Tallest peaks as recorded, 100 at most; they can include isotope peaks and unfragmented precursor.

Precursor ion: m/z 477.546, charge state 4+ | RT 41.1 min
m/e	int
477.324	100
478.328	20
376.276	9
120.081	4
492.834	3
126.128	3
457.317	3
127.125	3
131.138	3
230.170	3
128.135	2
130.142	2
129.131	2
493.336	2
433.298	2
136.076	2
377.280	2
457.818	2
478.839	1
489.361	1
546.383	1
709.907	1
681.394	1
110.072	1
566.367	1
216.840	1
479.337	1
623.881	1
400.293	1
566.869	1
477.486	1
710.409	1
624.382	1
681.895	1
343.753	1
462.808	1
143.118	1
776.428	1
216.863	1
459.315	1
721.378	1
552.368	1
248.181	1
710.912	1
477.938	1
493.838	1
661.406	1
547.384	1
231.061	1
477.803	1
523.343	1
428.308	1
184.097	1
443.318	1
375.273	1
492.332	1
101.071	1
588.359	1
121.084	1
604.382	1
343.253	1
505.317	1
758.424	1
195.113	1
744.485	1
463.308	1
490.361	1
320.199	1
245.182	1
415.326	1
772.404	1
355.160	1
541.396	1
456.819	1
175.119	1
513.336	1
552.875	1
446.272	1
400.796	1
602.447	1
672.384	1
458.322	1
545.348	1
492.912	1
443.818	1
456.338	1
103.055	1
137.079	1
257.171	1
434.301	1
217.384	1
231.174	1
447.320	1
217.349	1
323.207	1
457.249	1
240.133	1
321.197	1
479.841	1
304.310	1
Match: [TMT6plex]-K[TMT6plex]VINAFDDGLK[TMT6plex] [near certain, 99%]
Theoretical neutral mass: 1906.1496 Da; Bond coverage: 9 of 10
Peak assignments:
m/z 120.08: Imm-F
m/z 121.08: Imm-F isotope
m/z 126.13: reporter
m/z 127.13: reporter
m/z 128.14: reporter
m/z 129.13: reporter
m/z 130.14: reporter
m/z 131.14: reporter
m/z 230.17: intact tag
m/z 231.06: DD internal
m/z 231.17: intact tag isotope
m/z 245.18: y2 2+
m/z 343.75: b2 2+
m/z 376.28: y1
m/z 377.28: y1 isotope
m/z 400.29: b3 2+
m/z 400.80: b3 2+ isotope
m/z 457.32: b4 2+
m/z 457.82: b4 2+ isotope
m/z 458.32: b4 2+ 2nd isotope
m/z 489.36: y2
m/z 490.36: y2 isotope
m/z 492.83: b5 2+
m/z 493.34: b5 2+ isotope
m/z 493.84: b5 2+ 2nd isotope
m/z 546.38: y3
m/z 547.38: y3 isotope
m/z 566.37: b6 2+
m/z 566.87: b6 2+ isotope
m/z 623.88: b7 2+
m/z 624.38: b7 2+ isotope
m/z 661.41: y4
m/z 672.38: b8-H2O 2+
m/z 681.39: b8 2+
m/z 681.90: b8 2+ isotope
m/z 709.91: b9 2+
m/z 710.41: b9 2+ isotope
m/z 710.91: b9 2+ 2nd isotope
m/z 758.42: y5-H2O
m/z 776.43: y5

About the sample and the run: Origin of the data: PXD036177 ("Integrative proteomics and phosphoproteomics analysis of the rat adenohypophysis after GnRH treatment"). The sample material stems from Rattus norvegicus. Conditions of this sample: material: adenohypophysis; multiplexed conditions: negative control and GnRH (gonadorelin) treated. The peptides result from digestion with trypsin. For these measurements the instrument was Q Exactive HF and fragmentation was done by HCD.